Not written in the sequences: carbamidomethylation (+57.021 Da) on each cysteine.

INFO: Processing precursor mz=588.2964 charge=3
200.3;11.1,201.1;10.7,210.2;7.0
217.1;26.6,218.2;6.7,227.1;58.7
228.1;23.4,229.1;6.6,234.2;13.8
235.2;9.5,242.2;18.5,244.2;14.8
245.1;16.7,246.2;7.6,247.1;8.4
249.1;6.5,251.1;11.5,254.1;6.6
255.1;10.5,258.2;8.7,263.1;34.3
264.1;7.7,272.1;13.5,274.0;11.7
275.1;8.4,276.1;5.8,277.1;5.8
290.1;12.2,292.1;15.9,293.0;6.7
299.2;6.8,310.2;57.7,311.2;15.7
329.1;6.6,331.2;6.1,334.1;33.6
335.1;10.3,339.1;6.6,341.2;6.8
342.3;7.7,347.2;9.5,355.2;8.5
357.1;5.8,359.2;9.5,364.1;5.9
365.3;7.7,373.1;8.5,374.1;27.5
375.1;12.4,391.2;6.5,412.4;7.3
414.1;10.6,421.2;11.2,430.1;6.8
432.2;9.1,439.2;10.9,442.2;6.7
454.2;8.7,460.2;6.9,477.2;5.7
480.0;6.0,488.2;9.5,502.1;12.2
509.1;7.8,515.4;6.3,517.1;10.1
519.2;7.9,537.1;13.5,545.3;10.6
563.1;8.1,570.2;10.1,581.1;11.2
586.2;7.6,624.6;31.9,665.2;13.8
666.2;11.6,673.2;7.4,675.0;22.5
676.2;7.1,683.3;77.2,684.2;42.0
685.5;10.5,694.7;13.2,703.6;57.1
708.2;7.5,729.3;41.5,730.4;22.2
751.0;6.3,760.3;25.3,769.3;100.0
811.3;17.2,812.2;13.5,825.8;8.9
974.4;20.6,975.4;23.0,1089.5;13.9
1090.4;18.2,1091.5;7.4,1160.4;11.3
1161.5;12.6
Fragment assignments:
* 310.2 = y2
* 439.2 = y3
* 586.2 = y4
* 683.3 = y5
* 811.3 = y6
* 974.4 = y7
* 1089.5 = y8
* 545.3 = y8++
* 1160.4 = y9
* 624.6 = y10++
* 675.0 = y11++
* 703.6 = y12++
* 769.3 = y13++
* 825.8 = y14++
* 227.1 = b2
* 292.1 = y2-H2O
* 665.2 = y5-H2O
* 488.2 = y7++ or a5
* 684.2 = y5 isotope
Plausible peptides:
- LIMGTSADYKPFEYK 99%
Mods: none; Chemical formula: C82H123N17O24S; Monoisotopic mass: 1761.8648 Da; Precursor mass error: +1.5 ppm; Intensity explained: 39%; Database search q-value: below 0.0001; From protein: Arginine-binding extracellular protein ArtP (artP, P54535); Protein positions: 34-48; Species: Bacillus subtilis; Precursor neutral mass: 1761.867 Da; Residues the ladder does not order: Y14-K15

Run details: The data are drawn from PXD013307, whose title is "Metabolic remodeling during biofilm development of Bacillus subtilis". Origin (species): Bacillus subtilis subsp. subtilis NCIB 3610 = ATCC 6051 = DSM 10. Proteins were proteolysed with trypsin. Fragmentation by HCD. The fragment scans are low resolution (about ±0.5 m/z).